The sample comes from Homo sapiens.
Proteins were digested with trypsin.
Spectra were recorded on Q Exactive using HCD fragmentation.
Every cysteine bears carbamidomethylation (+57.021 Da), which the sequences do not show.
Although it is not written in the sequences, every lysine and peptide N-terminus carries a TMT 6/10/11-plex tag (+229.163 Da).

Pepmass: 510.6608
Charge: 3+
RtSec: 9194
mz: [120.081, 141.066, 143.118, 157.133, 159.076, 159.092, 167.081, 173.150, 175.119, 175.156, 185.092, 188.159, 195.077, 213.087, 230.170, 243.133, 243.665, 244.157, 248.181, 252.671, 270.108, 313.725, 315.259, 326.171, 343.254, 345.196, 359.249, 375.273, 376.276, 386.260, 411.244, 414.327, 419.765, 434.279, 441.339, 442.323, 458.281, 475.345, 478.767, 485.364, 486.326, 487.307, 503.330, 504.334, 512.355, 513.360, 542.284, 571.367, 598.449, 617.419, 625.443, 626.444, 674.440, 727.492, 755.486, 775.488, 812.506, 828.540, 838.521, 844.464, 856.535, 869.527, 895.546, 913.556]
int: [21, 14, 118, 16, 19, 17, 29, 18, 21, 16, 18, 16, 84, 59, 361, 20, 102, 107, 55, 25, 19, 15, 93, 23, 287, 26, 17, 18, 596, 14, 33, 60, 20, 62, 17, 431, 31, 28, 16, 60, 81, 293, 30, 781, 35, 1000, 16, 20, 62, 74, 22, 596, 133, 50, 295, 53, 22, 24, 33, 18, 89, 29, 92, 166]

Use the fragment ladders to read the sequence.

From precursor m/z 510.6608 and charge 3+, the neutral mass comes to 1528.961 Da.

y series, read from the C-terminus, starting from water plus a proton (19.018):
y1 376.276: +357.258 = K(+229.16)
y2 504.334: +128.058 = Q
y3 617.419: +113.085 = L/I
y4 674.440: +57.021 = G
y5 775.488: +101.048 = T
Last y ion to MH+: 754.48 = residues left unassigned

The b-ion series, read from the N-terminus, with a start of 1.007 (one proton):
b1 343.254: +342.247 = L/I with the terminal +229.16
b2 442.323: +99.069 = V
b3 513.360: +71.037 = A
b4 626.444: +113.084 = L/I
b5 755.486: +129.042 = E
b6 856.535: +101.049 = T
b7 913.556: +57.021 = G
How far from the last b ion to MH+ minus water? 598.40 = residues left unassigned

The match is the peptide LVALETGIQK. Its calculated mass is 1528.959 Da. Telling L from I takes more than these masses.

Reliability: almost certain
Fragment matches:
* 141.066 = int(TG-H2O)
* 159.076 = int(TG)
* 230.170 = tag ion
* 243.133 = int(LE)
* 244.157 = y2-NH3++
* 252.671 = y2++
* 315.259 = a1+
* 343.254 = b1+
* 359.249 = y1-NH3+
* 376.276 = y1+
* 414.327 = a2+
* 442.323 = b2+
* 485.364 = a3+
* 486.326 = y2-H2O+
* 487.307 = y2-NH3+
* 504.334 = y2+
* 513.360 = b3+
* 598.449 = a4+
* 617.419 = y3+
* 626.444 = b4+
* 674.440 = y4+
* 727.492 = a5+
* 755.486 = b5+
* 775.488 = y5+
* 828.540 = a6+
* 838.521 = b6-H2O+
* 856.535 = b6+
* 895.546 = b7-H2O+
* 913.556 = b7+